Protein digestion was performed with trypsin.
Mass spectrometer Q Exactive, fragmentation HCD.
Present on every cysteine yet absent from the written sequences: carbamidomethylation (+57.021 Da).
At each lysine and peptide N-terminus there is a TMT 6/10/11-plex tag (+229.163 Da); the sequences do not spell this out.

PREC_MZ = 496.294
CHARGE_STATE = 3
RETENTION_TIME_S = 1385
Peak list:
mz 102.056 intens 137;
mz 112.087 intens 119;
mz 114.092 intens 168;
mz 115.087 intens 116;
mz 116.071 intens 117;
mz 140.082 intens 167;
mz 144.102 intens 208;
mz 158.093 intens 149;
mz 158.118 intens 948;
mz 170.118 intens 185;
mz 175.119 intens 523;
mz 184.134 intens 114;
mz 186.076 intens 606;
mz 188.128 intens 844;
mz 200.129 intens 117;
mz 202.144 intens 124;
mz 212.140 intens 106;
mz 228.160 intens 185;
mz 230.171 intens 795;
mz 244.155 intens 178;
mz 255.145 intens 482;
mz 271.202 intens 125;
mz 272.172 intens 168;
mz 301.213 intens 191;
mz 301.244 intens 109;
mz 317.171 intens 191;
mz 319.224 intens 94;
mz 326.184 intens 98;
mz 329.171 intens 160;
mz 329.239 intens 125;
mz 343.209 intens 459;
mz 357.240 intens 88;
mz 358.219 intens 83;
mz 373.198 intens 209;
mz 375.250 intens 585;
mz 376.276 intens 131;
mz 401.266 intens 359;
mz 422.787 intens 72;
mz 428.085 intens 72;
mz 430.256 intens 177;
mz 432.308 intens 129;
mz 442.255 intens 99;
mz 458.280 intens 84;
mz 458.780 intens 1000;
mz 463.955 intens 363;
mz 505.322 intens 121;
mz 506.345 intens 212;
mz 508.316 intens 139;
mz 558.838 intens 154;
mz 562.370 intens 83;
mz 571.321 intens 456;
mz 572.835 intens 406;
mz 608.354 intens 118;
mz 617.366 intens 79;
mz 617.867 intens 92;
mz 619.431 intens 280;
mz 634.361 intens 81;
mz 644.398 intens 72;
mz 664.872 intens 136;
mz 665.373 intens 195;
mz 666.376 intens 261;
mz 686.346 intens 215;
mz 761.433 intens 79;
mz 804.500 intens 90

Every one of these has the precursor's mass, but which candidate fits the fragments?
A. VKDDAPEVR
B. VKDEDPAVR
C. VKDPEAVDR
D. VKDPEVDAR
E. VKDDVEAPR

E = VKDDVEAPR.

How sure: 99%
Peak annotations:
y1 +R: 175.119
y2 +P: 272.172
y3 +A: 343.209
y5 +VE: 571.321
y6 +D: 686.346
b1 +V: 329.239
b3^2 +KD: 401.266
b4^2 +D: 458.780
b5^2 +V: 508.316
b6^2 +E: 572.835
b7^2 +A: 608.354
y1-NH3: 158.093
y2-NH3: 255.145
y3-NH3: 326.184
a1: 301.244
E immonium: 102.056
R-NH3 immonium: 112.087
intact tag: 230.171